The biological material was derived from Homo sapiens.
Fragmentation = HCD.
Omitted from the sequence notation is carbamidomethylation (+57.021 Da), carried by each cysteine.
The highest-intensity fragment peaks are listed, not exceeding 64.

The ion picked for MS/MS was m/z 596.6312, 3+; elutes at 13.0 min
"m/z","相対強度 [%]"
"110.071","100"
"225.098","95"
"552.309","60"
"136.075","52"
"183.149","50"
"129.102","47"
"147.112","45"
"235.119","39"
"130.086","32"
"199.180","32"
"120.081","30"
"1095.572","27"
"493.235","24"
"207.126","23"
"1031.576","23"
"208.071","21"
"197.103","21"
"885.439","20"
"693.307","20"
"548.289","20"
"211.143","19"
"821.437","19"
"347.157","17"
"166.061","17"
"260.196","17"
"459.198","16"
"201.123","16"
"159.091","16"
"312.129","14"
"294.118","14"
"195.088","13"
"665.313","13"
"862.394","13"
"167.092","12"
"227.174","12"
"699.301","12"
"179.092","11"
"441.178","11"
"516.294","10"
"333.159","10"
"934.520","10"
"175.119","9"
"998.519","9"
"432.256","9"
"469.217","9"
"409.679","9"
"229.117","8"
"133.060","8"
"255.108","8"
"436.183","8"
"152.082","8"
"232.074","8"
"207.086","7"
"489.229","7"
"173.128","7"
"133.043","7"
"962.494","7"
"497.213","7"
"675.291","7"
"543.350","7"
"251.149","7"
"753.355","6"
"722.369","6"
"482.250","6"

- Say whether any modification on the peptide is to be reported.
  Yes, record oxidation on M11.

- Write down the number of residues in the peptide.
  Length: 15 residues.

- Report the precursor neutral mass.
  1786.872 Da, calculated as (m/z − 1.00728) × 3.

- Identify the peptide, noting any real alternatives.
    SHSFPHPLYDM(+15.99)SLLK: 99%

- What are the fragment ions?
  147.112 = y1, 260.196 = y2, 722.369 = y6, 885.439 = y7, 998.519 = y8, 1095.572 = y9, 548.289 = y9^2+, 225.098 = b2, 312.129 = b3, 459.198 = b4, 693.307 = b6, 347.157 = b6^2+, 129.102 = y1-18, 130.086 = y1-17, 543.350 = y5-64, 821.437 = y7-64, 934.520 = y8-64, 1031.576 = y9-64, 516.294 = y9-64^2+, 207.086 = b2-18, 294.118 = b3-18, 675.291 = b6-18, 699.301 = b12-18^2+, 197.103 = a2, 665.313 = a6, 173.128 = internal SL-28, 183.149 = internal PL-28, 199.180 = internal LL-28, 201.123 = internal SL, 207.126 = internal PH-28, 211.143 = internal PL, 227.174 = internal LL, 235.119 = internal PH, 469.217 = internal HSFP, 489.229 = internal PLYD, 110.071 = H immonium, 120.081 = F immonium, 136.075 = Y immonium

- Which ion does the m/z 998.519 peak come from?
  The annotation at m/z 998.519 is y8, which stands for the last 8 residues (LYDMSLLK), charge 1+.